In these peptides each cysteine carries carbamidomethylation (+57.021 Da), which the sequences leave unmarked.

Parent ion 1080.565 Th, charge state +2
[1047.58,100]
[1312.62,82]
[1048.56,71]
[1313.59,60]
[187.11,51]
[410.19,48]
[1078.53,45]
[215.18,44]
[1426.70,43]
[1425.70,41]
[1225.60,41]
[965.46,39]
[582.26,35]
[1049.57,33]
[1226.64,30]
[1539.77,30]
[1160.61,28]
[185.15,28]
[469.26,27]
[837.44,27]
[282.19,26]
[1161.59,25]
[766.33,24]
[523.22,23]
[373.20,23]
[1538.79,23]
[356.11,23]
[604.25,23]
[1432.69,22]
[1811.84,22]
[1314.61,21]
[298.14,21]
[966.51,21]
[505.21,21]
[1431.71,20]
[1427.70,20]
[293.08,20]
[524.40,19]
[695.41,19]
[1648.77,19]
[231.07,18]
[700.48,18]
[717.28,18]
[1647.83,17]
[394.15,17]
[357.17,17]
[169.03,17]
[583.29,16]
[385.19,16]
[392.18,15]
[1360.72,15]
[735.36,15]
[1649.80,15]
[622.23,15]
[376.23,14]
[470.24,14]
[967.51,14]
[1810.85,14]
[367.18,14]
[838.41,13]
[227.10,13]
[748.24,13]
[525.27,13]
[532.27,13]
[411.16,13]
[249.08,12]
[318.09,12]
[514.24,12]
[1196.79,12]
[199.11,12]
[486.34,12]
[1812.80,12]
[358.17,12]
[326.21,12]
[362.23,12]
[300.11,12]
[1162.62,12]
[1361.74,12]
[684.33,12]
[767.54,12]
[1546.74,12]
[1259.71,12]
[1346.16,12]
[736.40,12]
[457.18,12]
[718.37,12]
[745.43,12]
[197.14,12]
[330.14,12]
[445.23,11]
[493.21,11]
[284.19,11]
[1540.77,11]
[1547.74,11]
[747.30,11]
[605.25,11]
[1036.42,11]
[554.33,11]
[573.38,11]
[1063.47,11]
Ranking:
#1 ETYEVLLSFIQAALGDQPR(+10) (0.99)
PTMs: a heavy SILAC label on R19
Calculated mass: 2159.1138 Da
Protein match: U5 small nuclear ribonucleoprotein 200 kDa helicase (SNRNP200, O75643)
Taxon: Homo sapiens
Precursor neutral mass: 2159.115 Da
Order not fixed by the main ion series: E1-T2
Assignments: {"185.15": "y1", "231.07": "b2", "282.19": "y2", "392.18": "y3-18", "394.15": "b3", "410.19": "y3", "411.16": "y3+i", "505.21": "b4-18", "523.22": "b4", "525.27": "y4", "582.26": "y5", "583.29": "y5+i", "604.25": "b5-18", "605.25": "b5-18+i", "622.23": "b5", "695.41": "y6", "717.28": "b6-18", "735.36": "b6", "766.33": "y7", "837.44": "y8", "838.41": "y8+i", "965.46": "y9", "966.51": "y9+i", "1078.53": "y10", "1225.60": "y11", "1226.64": "y11+i", "1312.62": "y12", "1313.59": "y12+i", "1425.70": "y13", "1426.70": "y13+i", "1538.79": "y14"}

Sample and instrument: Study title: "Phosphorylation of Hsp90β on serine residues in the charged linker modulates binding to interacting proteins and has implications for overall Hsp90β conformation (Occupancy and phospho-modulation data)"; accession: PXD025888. Species of origin: Homo sapiens. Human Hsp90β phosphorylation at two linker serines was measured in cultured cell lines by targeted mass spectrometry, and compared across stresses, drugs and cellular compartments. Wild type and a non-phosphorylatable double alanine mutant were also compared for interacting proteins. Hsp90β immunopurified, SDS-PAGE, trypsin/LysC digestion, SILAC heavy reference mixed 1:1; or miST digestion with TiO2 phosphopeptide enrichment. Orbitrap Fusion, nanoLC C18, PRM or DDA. Mass spectrometer: Orbitrap Fusion. Fragment masses are of low resolution, good to about 0.5 m/z.